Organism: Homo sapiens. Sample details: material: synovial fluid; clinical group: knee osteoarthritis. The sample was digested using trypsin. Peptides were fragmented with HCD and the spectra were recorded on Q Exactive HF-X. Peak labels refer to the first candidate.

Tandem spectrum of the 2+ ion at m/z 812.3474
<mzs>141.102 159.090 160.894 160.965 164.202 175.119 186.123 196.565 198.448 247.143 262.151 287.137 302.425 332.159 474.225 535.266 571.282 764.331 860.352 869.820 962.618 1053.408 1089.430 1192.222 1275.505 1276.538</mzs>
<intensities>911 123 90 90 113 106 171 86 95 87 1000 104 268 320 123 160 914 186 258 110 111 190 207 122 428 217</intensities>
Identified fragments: 175.119 y1; 262.151 y2; 474.225 y4; 571.282 y5; 860.352 y7; 1089.430 y9; 1275.505 y10; 535.266 b3; 764.331 b5; 1053.408 b7; 332.159 b2-NH3; 159.090 imm. W
Matches:
#1 K[+57.0215]YWNDC[+57.0215]EPPDSR	0.75
#2 [+57.0215]-KYWNDC[+57.0215]EPPDSR	0.15
These differ only in where the modification sits.
Observed mass: 1622.680 Da